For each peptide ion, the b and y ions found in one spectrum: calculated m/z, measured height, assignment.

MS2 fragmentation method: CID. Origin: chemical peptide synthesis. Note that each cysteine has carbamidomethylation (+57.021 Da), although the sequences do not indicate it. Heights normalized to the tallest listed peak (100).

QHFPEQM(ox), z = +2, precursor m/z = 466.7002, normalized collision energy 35
166.053	58	y1
266.125	14	b2
294.112	30	y2
384.177	9	b6^2
402.671	14	y6^2
413.193	56	b3
423.154	7	y3
510.246	5	b4
520.207	49	y4
639.289	35	b5
667.276	23	y5
767.347	100	b6

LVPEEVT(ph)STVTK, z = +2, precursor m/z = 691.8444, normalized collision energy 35
537.242	5	y9^2
585.768	100	y10^2
635.302	1	y11^2
1170.529	5	y10

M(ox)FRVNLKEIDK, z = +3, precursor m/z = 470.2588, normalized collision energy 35
147.113	13	y1
226.110	5	b3^2
262.140	5	y2
316.684	5	y5^2
332.665	8	b5^2
373.226	10	y6^2
375.224	15	y3
389.207	3	b6^2
451.212	5	b3
453.255	21	b7^2
504.266	31	y4
517.776	21	b8^2
550.281	5	b4
557.833	8	y9^2
574.318	13	b9^2
631.832	100	b10^2
632.361	82	y5
664.324	18	b5
745.445	3	y6
777.408	31	b6
905.503	5	b7

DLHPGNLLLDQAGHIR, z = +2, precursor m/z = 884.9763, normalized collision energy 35
288.203	1	y2
366.177	25	b3
425.262	2	y3
482.283	6	y4
520.251	2	b5
553.320	4	y5
625.354	1	y11^2
634.294	3	b6
653.865	1	y12^2
681.379	45	y6
702.391	77	y13^2
747.378	8	b7
770.921	44	y14^2
796.406	15	y7
797.920	7	b15^2
827.463	55	y15^2
860.462	8	b8
909.490	14	y8
973.547	8	b9
1022.574	14	y9
1088.573	27	b10
1135.658	6	y10
1216.632	3	b11
1249.701	3	y11
1287.669	4	b12
1306.723	11	y12
1344.691	2	b13
1403.775	100	y13
1481.750	3	b14
1594.834	3	b15

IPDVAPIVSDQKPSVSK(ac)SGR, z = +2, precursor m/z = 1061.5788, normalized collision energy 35
425.239	3	b4
489.278	3	y4
496.277	11	b5
558.312	2	y10^2
576.310	12	y5
593.329	5	b6
659.341	2	y12^2
675.378	4	y6
706.413	7	b7
708.876	4	y13^2
724.393	1	b14^2
762.410	4	y7
765.418	1	y14^2
805.482	17	b8
813.944	61	y15^2
817.443	1	b16^2
849.463	21	y16^2
859.463	100	y8
892.514	3	b9
898.997	52	y17^2
946.012	1	b18^2
956.510	41	y18^2
974.523	1	b19^2
987.558	21	y9
1005.037	30	y19^2
1007.541	51	b10
1115.617	74	y10
1135.599	7	b11
1230.644	13	y11
1263.694	26	b12
1317.676	55	y12
1416.744	23	y13
1447.779	2	b14
1529.828	3	y14
1546.848	8	b15
1626.881	60	y15
1633.880	1	b16
1697.918	9	y16
1891.017	1	b18
1912.013	2	y18
1948.039	1	b19

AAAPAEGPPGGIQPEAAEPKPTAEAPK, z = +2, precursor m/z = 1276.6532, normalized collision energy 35
444.245	2	y4
511.251	2	b6
515.282	2	y5
568.273	2	b7
616.330	1	y6
665.325	2	b8
713.383	28	y7
718.375	3	y14^2
819.400	3	b10
841.478	2	y8
876.421	4	b11
895.968	4	y18^2
920.465	6	b20^2
938.531	93	y9
944.494	5	y19^2
989.505	15	b12
993.021	100	y20^2
1019.516	1	b22^2
1021.531	90	y21^2
1067.573	14	y10
1086.053	14	y22^2
1117.564	29	b13
1119.556	3	b24^2
1121.571	8	y23^2
1138.610	18	y11
1155.074	2	b25^2
1170.098	48	y24^2
1203.600	1	b26^2
1205.616	40	y25^2
1209.647	24	y12
1241.135	2	y26^2
1338.690	3	y13
1343.659	8	b15
1414.696	6	b16
1435.743	98	y14
1485.733	9	b17
1563.801	12	y15
1614.776	28	b18
1676.885	6	y16
1733.907	8	y17
1790.928	6	y18
1839.924	5	b20
1887.981	12	y19
1985.034	9	y20

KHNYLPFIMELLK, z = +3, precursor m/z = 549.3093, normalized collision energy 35
260.197	2	y2
317.186	3	y5^2
328.679	12	b5^2
373.281	17	y3
377.206	13	b6^2
380.204	3	b3
450.740	32	b7^2
495.788	100	y8^2
502.324	11	y4
507.282	60	b8^2
543.267	3	b4
572.802	7	b9^2
633.364	43	y5
637.324	4	b10^2
656.352	40	b5
693.866	12	b11^2
746.448	32	y6
750.408	12	b12^2
759.413	2	y12^2
893.516	7	y7
900.473	13	b7
990.569	6	y8
1013.557	2	b8

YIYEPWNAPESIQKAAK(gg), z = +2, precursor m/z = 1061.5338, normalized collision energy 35
332.193	6	y2
403.230	5	y3
440.218	6	b3
531.325	11	y4
569.261	9	b4
659.383	8	y5
728.881	3	y12^2
772.468	5	y6
777.407	81	y13^2
841.928	12	y14^2
852.393	6	b6
859.500	17	y7
860.422	3	b14^2
895.941	4	b15^2
923.460	27	y15^2
931.460	6	b16^2
966.436	8	b7
980.002	3	y16^2
988.542	4	y8
1037.473	25	b8
1085.595	100	y9
1156.632	36	y10
1263.568	4	b10
1270.675	21	y11
1350.600	2	b11
1456.754	5	y12
1463.684	6	b12
1553.807	78	y13
1591.743	5	b13
1682.850	4	y14
1719.838	4	b14
1790.875	11	b15
1845.913	2	y15
1861.912	22	b16

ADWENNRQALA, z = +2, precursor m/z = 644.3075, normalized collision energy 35
203.139	3	y2
274.176	1	y3
373.151	1	b3
402.235	1	y4
502.193	2	b4
543.242	20	b9^2
551.275	9	y9^2
558.336	2	y5
599.784	100	b10^2
608.789	1	y10^2
616.236	3	b5
672.379	2	y6
730.279	1	b6
786.422	3	y7
886.380	2	b7
915.464	2	y8
1014.439	3	b8
1085.476	13	b9

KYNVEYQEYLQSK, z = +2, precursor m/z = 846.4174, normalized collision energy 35
292.166	2	b2
362.203	11	y3
384.200	1	y6^2
406.208	31	b3
448.230	3	y7^2
475.287	21	y4
505.277	73	b4
634.320	31	b5
638.351	38	y5
643.817	1	y10^2
729.849	1	b11^2
767.393	32	y6
773.365	2	b12^2
782.370	3	y12^2
797.383	29	b6
895.452	33	y7
925.441	18	b7
1054.484	20	b8
1058.515	70	y8
1187.558	100	y9
1217.547	16	b9
1286.626	99	y10
1330.631	21	b10
1458.690	18	b11
1545.722	4	b12

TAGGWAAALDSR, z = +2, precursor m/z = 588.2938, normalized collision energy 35
173.092	3	b2
230.114	2	b3
262.151	25	y2
287.135	4	b4
377.178	30	y3
445.230	14	y8^2
473.214	35	b5
490.262	36	y4
502.251	19	y10^2
537.770	4	y11^2
544.251	27	b6
561.299	62	y5
615.289	14	b7
632.336	83	y6
686.326	12	b8
703.373	100	y7
799.410	16	b9
889.453	19	y8
914.437	22	b10
946.474	10	y9
1001.469	2	b11
1003.496	52	y10